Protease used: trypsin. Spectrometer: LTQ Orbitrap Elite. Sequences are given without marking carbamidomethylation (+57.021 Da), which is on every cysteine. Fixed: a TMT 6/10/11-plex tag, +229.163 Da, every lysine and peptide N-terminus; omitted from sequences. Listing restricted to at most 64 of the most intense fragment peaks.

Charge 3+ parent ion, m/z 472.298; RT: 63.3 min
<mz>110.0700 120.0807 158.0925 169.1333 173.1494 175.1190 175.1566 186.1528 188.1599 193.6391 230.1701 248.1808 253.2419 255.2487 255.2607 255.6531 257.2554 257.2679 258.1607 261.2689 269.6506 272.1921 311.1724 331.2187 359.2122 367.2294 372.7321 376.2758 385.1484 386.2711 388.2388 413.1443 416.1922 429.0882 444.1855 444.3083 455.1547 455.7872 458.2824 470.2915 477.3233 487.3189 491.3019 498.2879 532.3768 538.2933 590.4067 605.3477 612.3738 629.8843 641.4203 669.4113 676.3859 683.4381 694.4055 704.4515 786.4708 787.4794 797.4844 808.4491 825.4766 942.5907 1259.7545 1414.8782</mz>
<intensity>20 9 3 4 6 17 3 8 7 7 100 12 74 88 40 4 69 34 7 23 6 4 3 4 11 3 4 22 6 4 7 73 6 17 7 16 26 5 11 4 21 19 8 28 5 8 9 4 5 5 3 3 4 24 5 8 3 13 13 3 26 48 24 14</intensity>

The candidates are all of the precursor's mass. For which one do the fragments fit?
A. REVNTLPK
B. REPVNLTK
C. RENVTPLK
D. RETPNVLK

The answer is REPVNLTK, option B.

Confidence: very strong
Peak labels: 193.64 [b1^2+] | 230.17 [cleaved tag] | 258.16 [b2^2+] | 376.28 [y1] | 386.27 [b1] | 477.32 [y2] | 487.32 [a2] | 498.29 [b2-NH3] | 590.41 [y3] | 694.41 [b4-NH3] | 704.45 [y4] | 797.48 [a5] | 808.45 [b5-NH3] | 825.48 [b5] | 1414.88 [precursor]